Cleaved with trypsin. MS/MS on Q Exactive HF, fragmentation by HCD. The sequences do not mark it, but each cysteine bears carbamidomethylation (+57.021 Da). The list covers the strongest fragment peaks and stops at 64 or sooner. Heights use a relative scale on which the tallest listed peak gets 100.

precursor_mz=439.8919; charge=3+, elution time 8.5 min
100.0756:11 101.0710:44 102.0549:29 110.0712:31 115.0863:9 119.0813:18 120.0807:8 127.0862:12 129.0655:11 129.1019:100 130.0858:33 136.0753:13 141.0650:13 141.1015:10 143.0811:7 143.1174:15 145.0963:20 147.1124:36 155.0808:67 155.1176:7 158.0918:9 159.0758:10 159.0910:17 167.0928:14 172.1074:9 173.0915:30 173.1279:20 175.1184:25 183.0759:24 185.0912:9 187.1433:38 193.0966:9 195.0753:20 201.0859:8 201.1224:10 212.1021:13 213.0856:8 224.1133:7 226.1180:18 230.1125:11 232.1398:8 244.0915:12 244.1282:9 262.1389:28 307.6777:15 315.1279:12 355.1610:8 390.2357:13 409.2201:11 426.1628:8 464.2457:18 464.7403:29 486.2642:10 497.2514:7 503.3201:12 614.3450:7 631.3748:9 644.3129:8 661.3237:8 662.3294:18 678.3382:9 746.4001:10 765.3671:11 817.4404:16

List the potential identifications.
EAATQADQLKDK (firm)

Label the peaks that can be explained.
101.0710 is imm. Q; 102.0549 is a1; 129.1019 is y1-H2O; 130.0858 is y1-NH3; 147.1124 is y1; 173.0915 is a2; 183.0759 is b2-H2O; 201.0859 is b2; 244.1282 is a3; 262.1389 is y2; 307.6777 is y5-NH3++; 315.1279 is int. QAD; 355.1610 is b4-H2O; 390.2357 is y3; 409.2201 is y7++; 464.2457 is y8-H2O++; 464.7403 is y8-NH3++; 503.3201 is y4; 614.3450 is y5-NH3; 631.3748 is y5; 746.4001 is y6; 817.4404 is y7

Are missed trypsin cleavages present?
The missed-cleavage count is 1, with no cut after K10.

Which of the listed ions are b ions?
b2.

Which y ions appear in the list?
y1, y2, y3, y4, y5, y6 and y7.

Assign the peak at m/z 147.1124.
Assignment for m/z 147.1124: y1, i.e. the last residue (K), charge 1+.